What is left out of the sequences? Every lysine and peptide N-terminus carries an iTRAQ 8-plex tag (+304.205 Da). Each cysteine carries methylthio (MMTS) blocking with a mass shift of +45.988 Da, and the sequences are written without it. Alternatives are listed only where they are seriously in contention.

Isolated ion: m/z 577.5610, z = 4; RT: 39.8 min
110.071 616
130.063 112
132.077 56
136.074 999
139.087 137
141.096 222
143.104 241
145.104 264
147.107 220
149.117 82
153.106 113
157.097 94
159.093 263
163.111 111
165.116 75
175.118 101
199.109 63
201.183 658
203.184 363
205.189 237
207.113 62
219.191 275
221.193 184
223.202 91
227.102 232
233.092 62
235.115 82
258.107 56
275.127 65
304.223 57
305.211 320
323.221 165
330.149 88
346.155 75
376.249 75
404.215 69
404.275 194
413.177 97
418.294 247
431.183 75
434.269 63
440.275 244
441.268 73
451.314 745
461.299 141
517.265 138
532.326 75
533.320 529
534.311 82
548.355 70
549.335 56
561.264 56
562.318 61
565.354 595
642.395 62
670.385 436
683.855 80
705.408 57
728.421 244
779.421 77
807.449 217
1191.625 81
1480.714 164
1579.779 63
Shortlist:
#1 LDHHPEWFNVYNK [firm]
Elemental formula: C94[13C]14H155N27[15N]2O27
Theoretical neutral mass: 2306.2058 Da
Precursor error: +4.0 ppm
Explained intensity: 52%
Protein's organism: Homo sapiens
Order not shown by the fragments: P5-E6, W7-F8
Annotation:
110.071 616 imm. H
130.063 112 unassigned
132.077 56 unassigned
136.074 999 imm. Y
139.087 137 unassigned
141.096 222 unassigned
143.104 241 unassigned
145.104 264 unassigned
147.107 220 unassigned
149.117 82 unassigned
153.106 113 unassigned
157.097 94 unassigned
159.093 263 imm. W
163.111 111 unassigned
165.116 75 unassigned
175.118 101 unassigned
199.109 63 unassigned
201.183 658 unassigned
203.184 363 unassigned
205.189 237 unassigned
207.113 62 unassigned
219.191 275 unassigned
221.193 184 unassigned
223.202 91 unassigned
227.102 232 int PE
233.092 62 unassigned
235.115 82 int HP
258.107 56 unassigned
275.127 65 unassigned
304.223 57 unassigned
305.211 320 tag ion
323.221 165 unassigned
330.149 88 unassigned
346.155 75 unassigned
376.249 75 unassigned
404.215 69 b4 2+
404.275 194 unassigned
413.177 97 int PEW
418.294 247 b1
431.183 75 unassigned
434.269 63 unassigned
440.275 244 unassigned
441.268 73 unassigned
451.314 745 y1
461.299 141 unassigned
517.265 138 b6 2+
532.326 75 unassigned
533.320 529 b2
534.311 82 unassigned
548.355 70 unassigned
549.335 56 unassigned
561.264 56 unassigned
562.318 61 unassigned
565.354 595 y2
642.395 62 a3
670.385 436 b3
683.855 80 b8 2+
705.408 57 unassigned
728.421 244 y3
779.421 77 unassigned
807.449 217 b4
1191.625 81 unassigned
1480.714 164 b9
1579.779 63 b10

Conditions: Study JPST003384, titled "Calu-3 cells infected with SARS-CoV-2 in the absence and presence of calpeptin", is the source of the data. Organism(s): Homo sapiens. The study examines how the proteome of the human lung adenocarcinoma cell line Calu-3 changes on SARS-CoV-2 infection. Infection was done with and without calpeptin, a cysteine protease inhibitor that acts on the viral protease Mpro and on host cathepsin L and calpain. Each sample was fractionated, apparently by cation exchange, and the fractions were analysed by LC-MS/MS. Conditions of this sample: strain: Calu-3; material: cells. Digestion: trypsin. Measurements were performed with TripleTOF 5600 as the instrument.